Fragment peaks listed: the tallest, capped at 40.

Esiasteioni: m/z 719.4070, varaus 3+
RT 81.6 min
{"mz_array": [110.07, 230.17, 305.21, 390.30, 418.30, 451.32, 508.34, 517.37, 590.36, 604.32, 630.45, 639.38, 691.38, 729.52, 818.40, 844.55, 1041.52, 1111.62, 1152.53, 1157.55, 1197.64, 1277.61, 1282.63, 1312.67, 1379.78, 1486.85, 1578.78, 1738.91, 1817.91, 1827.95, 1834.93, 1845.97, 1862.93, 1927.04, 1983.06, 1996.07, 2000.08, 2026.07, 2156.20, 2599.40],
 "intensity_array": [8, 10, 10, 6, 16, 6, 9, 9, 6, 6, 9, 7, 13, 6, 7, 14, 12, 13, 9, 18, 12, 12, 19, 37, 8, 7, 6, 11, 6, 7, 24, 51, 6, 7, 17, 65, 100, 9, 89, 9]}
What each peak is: y1 451.32, y2 508.34, y3 639.38, y7 1197.64, y8 1312.67, y12 1738.91, b1 418.30, b2 517.37, b3 630.45, b4 729.52, b5 844.55, a1 390.30, precursor 2156.20, cleaved tag 305.21
Plausible peptides:
  [+304.2071]-IVLVDDREC[+57.0215]LMGK[+304.2071] (prob. 99%)
Mods: a TMTpro tag on the N-terminus, carbamidomethylation on C9 and a TMTpro tag on K13; Theoretical neutral mass: 2155.1990 Da; Error: +0.1 ppm; Explained intensity: 35%; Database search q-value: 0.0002; Protein: Phosphoribosylformylglycinamidine synthase (Pfas, D4AB17); Location: 598-610; Species: Rattus norvegicus; Residues the ladder does not order: R7-L10

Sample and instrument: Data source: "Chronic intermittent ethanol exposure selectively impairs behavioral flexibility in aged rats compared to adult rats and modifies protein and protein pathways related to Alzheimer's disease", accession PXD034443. Sample origin: Rattus norvegicus. Sample details: material: hippocampus; time: young adult (8 weeks old at start); tmt mix: ethanol gavage and water gavage rats; fraction: 7. Peptides were produced with trypsin as the protease. Data acquired on Q Exactive HF.